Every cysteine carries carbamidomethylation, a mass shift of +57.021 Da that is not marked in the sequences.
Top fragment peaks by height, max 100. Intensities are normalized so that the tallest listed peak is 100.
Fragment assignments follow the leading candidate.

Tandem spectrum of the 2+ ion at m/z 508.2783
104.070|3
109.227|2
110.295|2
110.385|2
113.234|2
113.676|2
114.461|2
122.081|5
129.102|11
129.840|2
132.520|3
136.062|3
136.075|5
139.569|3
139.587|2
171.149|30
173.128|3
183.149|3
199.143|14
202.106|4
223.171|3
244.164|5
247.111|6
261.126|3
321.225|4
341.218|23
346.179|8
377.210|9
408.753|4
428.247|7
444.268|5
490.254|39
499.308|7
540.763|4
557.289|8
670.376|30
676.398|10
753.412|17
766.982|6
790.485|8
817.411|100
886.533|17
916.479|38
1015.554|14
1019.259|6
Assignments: {"y(2)+ +PK": 244.164, "y(3)+ +P": 341.218, "y(4)+ +S": 428.247, "y(5)+ +E": 557.289, "y(6)+ +L": 670.376, "y(7)+ +M(ox)": 817.411, "y(8)+ +V": 916.479, "b(2)+ +VV": 199.143, "b(3)+ +M(ox)": 346.179, "y(1)-H2O+": 129.102, "y(7)-CH4SO+": 753.412, "a(2)+": 171.149, "precursor+": 1015.554, "VM(ox) internal": 247.111, "M(ox)L internal": 261.126}
Ranked matches: {"VVM(ox)LESPPK": "firm, 99%"}
Monoisotopic mass: 1014.5420 Da
Mass error: +0.1 ppm
Order taken from the database: P8-K9

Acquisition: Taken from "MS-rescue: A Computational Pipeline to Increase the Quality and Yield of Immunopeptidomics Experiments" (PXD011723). Species of origin: Homo sapiens. Sample details: strain: Jurkat; material: cells; health: T-cell acute lymphoblastic leukemia; treatment: lysis with sodium deoxycholate; dose: 0.25% (w/v); extract: HLA class I immunoprecipitation (W6/32); fraction: pooled even fractions. No protease digestion was performed before the peptides were measured. The instrument was Orbitrap Fusion Lumos.